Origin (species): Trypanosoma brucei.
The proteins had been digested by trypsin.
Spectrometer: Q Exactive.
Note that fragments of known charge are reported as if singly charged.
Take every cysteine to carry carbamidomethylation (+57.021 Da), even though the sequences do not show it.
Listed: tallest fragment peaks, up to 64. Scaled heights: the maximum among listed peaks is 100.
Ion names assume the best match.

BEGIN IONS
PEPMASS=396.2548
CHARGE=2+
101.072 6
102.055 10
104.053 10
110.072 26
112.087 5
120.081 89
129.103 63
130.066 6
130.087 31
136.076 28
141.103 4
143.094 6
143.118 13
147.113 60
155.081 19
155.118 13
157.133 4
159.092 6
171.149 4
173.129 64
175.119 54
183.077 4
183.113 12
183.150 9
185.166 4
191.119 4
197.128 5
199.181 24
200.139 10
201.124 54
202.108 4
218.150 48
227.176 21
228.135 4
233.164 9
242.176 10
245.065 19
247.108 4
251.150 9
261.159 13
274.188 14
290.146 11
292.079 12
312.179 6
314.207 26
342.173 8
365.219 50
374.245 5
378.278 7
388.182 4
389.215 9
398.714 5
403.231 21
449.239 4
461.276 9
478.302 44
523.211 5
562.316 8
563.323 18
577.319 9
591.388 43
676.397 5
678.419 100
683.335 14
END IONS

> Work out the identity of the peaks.
F immonium: 120.081
y1-H2O+: 129.103
y1-NH3+: 130.087
y1+: 147.113
a2+: 173.129
b2-H2O+: 183.113
int IL-CO: 199.181
y2-H2O+: 200.139
b2+: 201.124
y2+: 218.150
int IL: 227.176
int LF-CO: 233.164
int LF: 261.159
b3+: 314.207
y3+: 365.219
int ILF: 374.245
y4-NH3+: 461.276
y4+: 478.302
y5+: 591.388
y6+: 678.419

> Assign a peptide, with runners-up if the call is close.
LSILFAK (confidence 0.99)

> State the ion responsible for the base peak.
m/z: 678.419 | Ion: y6+ | Description: the last 6 residues (SILFAK), charge 1+

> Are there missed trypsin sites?
Missed sites: 0.

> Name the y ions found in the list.
y1, y2, y3, y4, y5 and y6.

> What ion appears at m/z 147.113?
That's y1+ at m/z 147.113, in other words the last residue (K), charge 1+.